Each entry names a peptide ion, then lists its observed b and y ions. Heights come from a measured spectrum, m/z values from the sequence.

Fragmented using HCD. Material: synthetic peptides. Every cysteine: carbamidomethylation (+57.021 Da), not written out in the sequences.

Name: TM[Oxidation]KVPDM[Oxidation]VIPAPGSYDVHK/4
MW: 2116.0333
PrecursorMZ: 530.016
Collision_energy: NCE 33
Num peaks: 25
147.113 36 y1
249.090 6 b2
284.172 20 y2
374.685 6 y6++
377.185 9 b3
383.240 13 y3
418.188 23 b7++
451.722 100 y8++
467.722 60 b8++
476.254 14 b4
498.267 14 y4
524.264 47 b9++
535.767 12 y10++
572.791 8 b10++
573.307 7 b5
592.309 15 y11++
661.330 11 y5
748.362 27 y6
805.384 54 y7
835.369 11 b7
902.437 55 y8
934.437 26 b8
973.474 12 y9
1047.521 12 b9
1070.526 11 y10

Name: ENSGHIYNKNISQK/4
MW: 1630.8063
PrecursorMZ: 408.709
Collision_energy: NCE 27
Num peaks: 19
147.113 25 y1
238.147 2 y4++
275.171 9 y2
359.216 9 y6++
362.203 62 y3
415.563 23 y10+++
416.238 33 y7++
434.570 40 y11+++
463.581 100 y12+++
475.287 40 y4
497.769 42 y8++
501.595 8 y13+++
554.311 25 y9++
589.330 40 y5
622.841 3 y10++
651.352 3 y11++
694.868 4 y12++
717.425 9 y6
831.468 3 y7

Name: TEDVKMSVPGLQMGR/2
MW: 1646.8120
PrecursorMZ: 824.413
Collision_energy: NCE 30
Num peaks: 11
175.119 17 y1
231.098 8 b2
346.124 53 b3
445.193 22 b4
602.320 26 y11++
651.855 7 y12++
704.328 29 b6
758.398 100 y7
857.466 18 y8
944.498 54 y9
1075.539 74 y10

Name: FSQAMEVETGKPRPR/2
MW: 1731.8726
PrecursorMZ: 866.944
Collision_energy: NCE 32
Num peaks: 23
175.119 28 y1
272.172 73 y2
363.166 40 b3
406.248 16 y7++
434.203 77 b4
520.304 54 y9++
525.326 69 y4
565.244 13 b5
584.825 13 y10++
650.346 40 y11++
653.421 14 y5
685.864 65 y12++
694.286 26 b6
710.442 46 y6
749.893 57 y13++
793.409 68 y14++
811.490 100 y7
940.532 59 y8
1039.601 51 y9
1168.643 47 y10
1299.684 29 y11
1370.721 23 y12
1461.715 28 b13

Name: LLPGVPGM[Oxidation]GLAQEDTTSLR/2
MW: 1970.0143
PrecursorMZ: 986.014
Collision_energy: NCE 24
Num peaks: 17
175.119 1 y1
227.175 2 b2
375.235 1 y3
381.250 3 b4
480.318 16 b5
577.330 2 y5
692.357 1 y6
746.359 43 y14++
795.893 2 y15++
821.400 2 y7
872.930 100 y17++
929.472 2 y18++
949.458 2 y8
1020.496 2 y9
1190.601 1 y11
1491.711 24 y14
1744.853 1 y17

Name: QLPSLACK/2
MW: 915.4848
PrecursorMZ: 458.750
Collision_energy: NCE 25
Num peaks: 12
147.113 2 y1
242.150 15 b2
307.143 6 y2
338.178 68 y6++
339.203 1 b3
378.181 8 y3
394.720 1 y7++
491.265 5 y4
578.297 10 y5
675.349 100 y6
770.387 1 b7
788.433 1 y7

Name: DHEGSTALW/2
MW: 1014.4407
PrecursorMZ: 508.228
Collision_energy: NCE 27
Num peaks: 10
205.097 100 y1
253.093 6 b2
318.181 22 y2
349.641 1 b7++
382.136 7 b3
439.157 5 b4
526.189 6 b5
627.237 10 b6
698.274 80 b7
811.358 87 b8

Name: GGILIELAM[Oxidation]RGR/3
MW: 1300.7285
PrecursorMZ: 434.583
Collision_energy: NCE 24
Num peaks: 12
115.050 1 b2
175.119 1 y1
228.134 16 b3
303.661 1 y5++
341.218 5 b4
360.203 5 y6++
424.724 28 y7++
454.302 1 b5
481.266 80 y8++
537.808 100 y9++
594.350 8 y10++
622.861 1 y11++